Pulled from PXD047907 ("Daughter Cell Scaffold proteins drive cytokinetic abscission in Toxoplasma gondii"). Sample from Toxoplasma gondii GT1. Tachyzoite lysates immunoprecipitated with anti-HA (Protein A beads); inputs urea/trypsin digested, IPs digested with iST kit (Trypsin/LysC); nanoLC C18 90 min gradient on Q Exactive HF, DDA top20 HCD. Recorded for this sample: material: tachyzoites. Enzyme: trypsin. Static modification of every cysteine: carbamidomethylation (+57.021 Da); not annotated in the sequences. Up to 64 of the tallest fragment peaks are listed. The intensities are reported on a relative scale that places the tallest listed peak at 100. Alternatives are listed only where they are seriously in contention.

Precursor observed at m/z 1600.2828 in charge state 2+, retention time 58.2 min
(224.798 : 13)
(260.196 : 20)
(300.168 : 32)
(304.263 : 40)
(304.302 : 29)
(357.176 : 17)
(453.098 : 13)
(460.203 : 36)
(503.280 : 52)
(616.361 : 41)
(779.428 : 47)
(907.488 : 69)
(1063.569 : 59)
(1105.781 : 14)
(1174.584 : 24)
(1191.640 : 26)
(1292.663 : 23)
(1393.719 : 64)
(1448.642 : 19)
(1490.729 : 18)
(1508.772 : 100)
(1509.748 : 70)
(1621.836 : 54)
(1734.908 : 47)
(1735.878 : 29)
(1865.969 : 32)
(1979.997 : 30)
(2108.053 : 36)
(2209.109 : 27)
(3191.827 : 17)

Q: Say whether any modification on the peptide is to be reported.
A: No, there is none to report.

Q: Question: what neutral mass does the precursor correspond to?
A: It comes to 3198.551 Da, via (m/z − 1.00728) × 2.

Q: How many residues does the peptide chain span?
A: The peptide has 28 residues.

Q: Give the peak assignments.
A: {"260.196": "y2 +IK", "503.280": "y4 +NE", "616.361": "y5 +L", "779.428": "y6 +Y", "907.488": "y7 +Q", "1063.569": "y9 +GV", "1191.640": "y10 +Q", "1292.663": "y11 +T", "1393.719": "y12 +T", "1508.772": "y13 +D", "1621.836": "y14 +I", "1734.908": "y15 +L", "1865.969": "y16 +M", "1979.997": "y17 +N", "2108.053": "y19 +GA", "2209.109": "y20 +T", "300.168": "b2 +IW", "460.203": "b3 +C", "1490.729": "y13-H2O", "357.176": "internal LNE"}

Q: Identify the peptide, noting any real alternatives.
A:
#1 IWCFGPETTGANMLIDTTQGVQYLNEIK - 0.99

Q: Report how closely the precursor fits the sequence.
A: m/z (calc) = 1600.2756; error = +4.5 ppm.

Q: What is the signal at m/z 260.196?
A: At m/z 260.196 the ion is y2, which denotes the last 2 residues (IK), charge 1+.

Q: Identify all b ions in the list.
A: b2 and b3.